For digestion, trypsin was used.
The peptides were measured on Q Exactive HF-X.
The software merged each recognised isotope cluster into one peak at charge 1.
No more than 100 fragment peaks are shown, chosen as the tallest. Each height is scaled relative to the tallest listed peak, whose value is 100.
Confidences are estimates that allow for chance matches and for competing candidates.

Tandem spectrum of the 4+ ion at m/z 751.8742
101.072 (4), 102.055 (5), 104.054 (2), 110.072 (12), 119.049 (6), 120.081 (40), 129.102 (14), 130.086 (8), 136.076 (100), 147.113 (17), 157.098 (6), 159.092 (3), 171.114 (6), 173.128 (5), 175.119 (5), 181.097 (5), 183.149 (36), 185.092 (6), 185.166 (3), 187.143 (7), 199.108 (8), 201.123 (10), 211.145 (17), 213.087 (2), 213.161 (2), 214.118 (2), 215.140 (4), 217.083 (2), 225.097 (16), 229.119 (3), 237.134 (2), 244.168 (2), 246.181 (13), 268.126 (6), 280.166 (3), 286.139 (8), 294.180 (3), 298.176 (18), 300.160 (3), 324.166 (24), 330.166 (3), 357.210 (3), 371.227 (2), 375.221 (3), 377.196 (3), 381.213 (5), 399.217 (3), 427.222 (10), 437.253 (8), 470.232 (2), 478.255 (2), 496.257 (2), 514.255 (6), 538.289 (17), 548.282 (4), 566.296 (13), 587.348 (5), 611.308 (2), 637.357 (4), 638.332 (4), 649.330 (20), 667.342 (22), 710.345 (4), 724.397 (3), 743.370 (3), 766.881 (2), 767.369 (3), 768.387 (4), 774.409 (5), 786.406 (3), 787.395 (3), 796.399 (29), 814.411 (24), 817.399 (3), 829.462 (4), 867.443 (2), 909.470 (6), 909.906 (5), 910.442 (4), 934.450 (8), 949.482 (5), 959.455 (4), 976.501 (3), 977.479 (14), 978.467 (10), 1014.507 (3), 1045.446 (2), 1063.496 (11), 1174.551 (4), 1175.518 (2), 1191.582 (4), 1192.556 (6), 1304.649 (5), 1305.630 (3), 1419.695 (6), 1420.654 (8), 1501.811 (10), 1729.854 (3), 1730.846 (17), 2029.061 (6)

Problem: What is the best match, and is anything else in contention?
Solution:
1. SHVLETFYPISPTIDLQEC[+57.0215]HVYEVK, probability 99%

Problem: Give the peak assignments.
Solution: 136.076 Y immonium; 120.081 F immonium; 183.149 int PI-CO; 796.399 b7-H2O; 324.166 b3; 814.411 b7; 667.342 b6; 649.330 b6-H2O; 298.176 int PIS; 538.289 y4; 147.113 y1; 1730.846 y14; 211.145 int PI; 225.097 b2; 129.102 y1-H2O; 977.479 b8; 246.181 y2; 566.296 b5; 110.072 H immonium; 1063.496 y8; 427.222 int PTID; 201.123 int IS; 130.086 y1-NH3; 934.450 y7; 199.108 int PT; 286.139 int SPT; 437.253 b4; 187.143 int TI-CO; 157.098 int SP-CO; 185.092 int SP; 171.114 int PT-CO; 774.409 y6; 181.097 int PT-H2O; 173.128 int IS-CO; 949.482 a8; 102.055 E immonium; 1304.649 y10; 637.357 y5; 710.345 y11^2; 101.072 Q immonium; 959.455 b8-H2O; 548.282 b5-H2O; 215.140 int TI; 229.119 int ID; 817.399 y13^2; 330.166 int TID; 357.210 y3-H2O; 280.166 int PIS-H2O; 375.221 y3; 1014.507 y17^2; 185.166 int VL-CO; 213.161 int VL; 237.134 int HV; 766.881 y12^2

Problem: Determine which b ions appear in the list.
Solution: b2, b3, b4, b5, b6, b7 and b8.